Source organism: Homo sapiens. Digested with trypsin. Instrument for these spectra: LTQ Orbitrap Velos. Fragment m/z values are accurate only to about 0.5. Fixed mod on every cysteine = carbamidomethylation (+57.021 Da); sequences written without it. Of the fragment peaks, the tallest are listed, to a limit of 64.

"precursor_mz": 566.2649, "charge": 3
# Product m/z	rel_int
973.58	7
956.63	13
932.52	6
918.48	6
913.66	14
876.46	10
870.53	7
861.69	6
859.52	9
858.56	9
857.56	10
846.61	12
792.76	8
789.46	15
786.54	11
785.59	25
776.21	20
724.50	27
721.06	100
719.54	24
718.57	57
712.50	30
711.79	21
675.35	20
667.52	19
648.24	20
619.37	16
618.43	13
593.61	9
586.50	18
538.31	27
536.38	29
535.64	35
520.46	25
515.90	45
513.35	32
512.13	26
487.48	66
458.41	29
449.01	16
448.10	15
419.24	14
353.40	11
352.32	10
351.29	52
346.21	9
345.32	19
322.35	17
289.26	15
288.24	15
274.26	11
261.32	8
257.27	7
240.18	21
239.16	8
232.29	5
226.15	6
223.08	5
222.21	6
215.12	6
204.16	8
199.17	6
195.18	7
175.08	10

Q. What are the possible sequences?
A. KQPPSEGPSNYDSYK
Match confidence: 99%

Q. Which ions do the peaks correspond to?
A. 199.17 (y3^2), 675.35 (y5), 789.46 (y6), 876.46 (y7), 973.58 (y8), 487.48 (y8^2), 515.90 (y9^2), 721.06 (y13^2), 257.27 (b2), 226.15 (b4^2), 538.31 (b5), 667.52 (b6), 724.50 (b7), 593.61 (b11^2), 239.16 (b2-H2O), 240.18 (b2-NH3), 512.13 (y4 or b10^2), 776.21 (b14^2 or y14-H2O^2)